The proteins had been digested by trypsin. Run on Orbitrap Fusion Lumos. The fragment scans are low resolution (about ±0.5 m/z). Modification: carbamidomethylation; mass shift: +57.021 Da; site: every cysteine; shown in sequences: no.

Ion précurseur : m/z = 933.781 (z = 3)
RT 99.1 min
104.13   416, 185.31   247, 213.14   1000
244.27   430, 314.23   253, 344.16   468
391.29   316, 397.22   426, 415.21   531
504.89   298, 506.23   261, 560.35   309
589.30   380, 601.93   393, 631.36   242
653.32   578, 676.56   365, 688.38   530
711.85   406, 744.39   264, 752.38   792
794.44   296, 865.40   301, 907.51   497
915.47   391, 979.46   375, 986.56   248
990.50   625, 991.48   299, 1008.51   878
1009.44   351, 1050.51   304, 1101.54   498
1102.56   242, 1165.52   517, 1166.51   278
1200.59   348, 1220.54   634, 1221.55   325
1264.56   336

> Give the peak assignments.
y2 +PK 244.27 | y3 +M(ox) 391.29 | y4 +D 506.23 | y5 +M(ox) 653.32 | y6 +V 752.38 | y7 +L 865.40 | y8 +N 979.46 | y9 +A 1050.51 | y10 +D 1165.52 | y11 +V 1264.56 | b5 560.35 | b7 +YA 794.44 | b8 +L 907.51 | b9 +T 1008.51 | b9 2+ 504.89 | b11 +PD 1220.54 | b12 2+ +M 676.56 | b13 2+ +A 711.85 | b9-H2O 990.50 | imm M 104.13 | b9-H2O 13C 991.48 | b9 13C 1009.44 | y10 13C 1166.51 | b11 13C 1221.55

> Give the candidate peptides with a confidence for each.
YPLADYALTPDMAIVDANLVM(ox)DM(ox)PK
Probability: 0.98
Close rivals: none in contention

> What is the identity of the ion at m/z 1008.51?
m/z 1008.51 is identified as b9, representing the first 9 residues (YPLADYALT), charge 1+.

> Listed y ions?
y2, y3, y4, y5, y6, y7, y8, y9, y10 and y11.

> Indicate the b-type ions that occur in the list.
b5, b7, b8, b9, b11, b12 and b13.